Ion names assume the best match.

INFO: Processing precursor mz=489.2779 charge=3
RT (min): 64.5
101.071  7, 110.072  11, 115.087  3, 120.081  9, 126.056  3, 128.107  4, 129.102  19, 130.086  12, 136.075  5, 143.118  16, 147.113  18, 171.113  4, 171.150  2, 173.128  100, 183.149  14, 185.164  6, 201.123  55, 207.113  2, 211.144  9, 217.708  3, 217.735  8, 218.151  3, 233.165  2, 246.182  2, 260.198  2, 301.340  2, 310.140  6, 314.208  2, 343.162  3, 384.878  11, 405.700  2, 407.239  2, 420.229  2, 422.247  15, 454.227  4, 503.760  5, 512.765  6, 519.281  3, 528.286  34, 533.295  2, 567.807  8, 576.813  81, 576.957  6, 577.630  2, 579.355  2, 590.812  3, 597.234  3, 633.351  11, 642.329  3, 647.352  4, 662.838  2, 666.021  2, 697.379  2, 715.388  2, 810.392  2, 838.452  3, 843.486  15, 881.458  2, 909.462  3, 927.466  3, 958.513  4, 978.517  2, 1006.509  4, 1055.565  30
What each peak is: 147.113 (y1 +K); 246.182 (y2 +V); 420.229 (y4 +AC); 843.486 (y8); 422.247 (y8 2+); 958.513 (y9 +D); 1055.565 (y10 +P); 528.286 (y10 2+); 576.813 (y11 2+ +P); 384.878 (y11 3+); 633.351 (y12 2+ +L); 201.123 (b2 +TV); 314.208 (b3 +L); 129.102 (y1-H2O); 130.086 (y1-NH3); 519.281 (y10-H2O 2+); 567.807 (y11-H2O 2+); 173.128 (a2); 183.149 (internal LP-CO); 211.144 (internal LP); 310.140 (internal PPD)
Call: TVLPPDGPRLACVK, probability 99%
Mods: none
Formula: C65H112N18O18S
Monoisotopic mass: 1464.8123 Da
Error: -0.3 ppm
Explained intensity: 73%
Bond coverage: 8 of 13
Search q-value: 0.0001
Order not shown by the fragments: T1-V2, G7-L10, A11-C12

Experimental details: The sample material stems from Mus musculus. Experimental condition: strain: C57BL/10J; extract: SDS lysate, MED FASP LysC and trypsin digest. Digestion enzyme: trypsin. For these measurements the instrument was Q Exactive HF and fragmentation was done by HCD.